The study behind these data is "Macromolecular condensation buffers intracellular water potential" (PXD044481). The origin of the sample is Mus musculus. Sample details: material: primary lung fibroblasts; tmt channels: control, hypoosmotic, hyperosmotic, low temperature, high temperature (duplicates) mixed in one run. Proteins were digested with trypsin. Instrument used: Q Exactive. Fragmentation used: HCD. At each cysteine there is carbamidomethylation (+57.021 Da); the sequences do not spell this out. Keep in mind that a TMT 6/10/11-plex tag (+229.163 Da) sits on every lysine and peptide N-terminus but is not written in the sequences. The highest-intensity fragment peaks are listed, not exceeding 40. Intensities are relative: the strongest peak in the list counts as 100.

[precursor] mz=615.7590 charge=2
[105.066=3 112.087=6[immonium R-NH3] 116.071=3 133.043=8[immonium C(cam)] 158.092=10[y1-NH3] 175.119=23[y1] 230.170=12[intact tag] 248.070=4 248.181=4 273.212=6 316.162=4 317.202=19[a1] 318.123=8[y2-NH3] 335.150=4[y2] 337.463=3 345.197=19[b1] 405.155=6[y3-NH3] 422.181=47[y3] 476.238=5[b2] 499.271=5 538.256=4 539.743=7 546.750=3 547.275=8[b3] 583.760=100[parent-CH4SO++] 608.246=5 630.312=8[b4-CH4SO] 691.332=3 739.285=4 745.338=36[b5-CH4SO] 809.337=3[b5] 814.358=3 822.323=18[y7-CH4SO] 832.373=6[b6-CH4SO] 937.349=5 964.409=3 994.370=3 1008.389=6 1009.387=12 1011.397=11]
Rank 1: DMAM(+15.99)DSCR, high, 95%
PTMs: oxidation on M4; Precursor mass error: -0.6 ppm; Intensity explained: 77%; Bonds covered: 6 of 7; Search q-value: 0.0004; Precursor neutral mass: 1229.503 Da